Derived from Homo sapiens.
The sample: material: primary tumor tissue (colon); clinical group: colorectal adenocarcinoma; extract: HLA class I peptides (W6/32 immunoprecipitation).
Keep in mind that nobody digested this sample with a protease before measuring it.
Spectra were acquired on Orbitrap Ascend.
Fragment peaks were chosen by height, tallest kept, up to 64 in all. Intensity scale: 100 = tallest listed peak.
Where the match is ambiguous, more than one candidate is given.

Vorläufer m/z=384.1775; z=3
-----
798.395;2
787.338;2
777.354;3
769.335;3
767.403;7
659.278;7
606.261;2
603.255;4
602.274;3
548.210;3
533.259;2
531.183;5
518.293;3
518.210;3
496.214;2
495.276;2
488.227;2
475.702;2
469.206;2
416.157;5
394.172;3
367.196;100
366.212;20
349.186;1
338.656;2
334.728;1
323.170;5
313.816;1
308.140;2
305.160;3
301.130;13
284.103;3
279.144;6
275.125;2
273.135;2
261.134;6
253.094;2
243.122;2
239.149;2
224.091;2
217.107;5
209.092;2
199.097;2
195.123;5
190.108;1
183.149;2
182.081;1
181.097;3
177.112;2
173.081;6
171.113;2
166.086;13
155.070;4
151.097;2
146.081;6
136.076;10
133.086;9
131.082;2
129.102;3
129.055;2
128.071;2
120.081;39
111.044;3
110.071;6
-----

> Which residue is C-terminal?
Residue: phenylalanine (F).

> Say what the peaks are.
166.086: y1+ +F, 301.130: b2+ +YH, 416.157: b3+ +D, 531.183: b4+ +D, 659.278: b5+ +K, 787.338: b6+ +Q, 394.172: b6++, 769.335: b6-H2O+, 273.135: a2+, 496.214: internal HDDK, 110.071: Imm-H, 120.081: Imm-F, 136.076: Imm-Y

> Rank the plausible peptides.
YHDDKQPTF
Probability: 0.99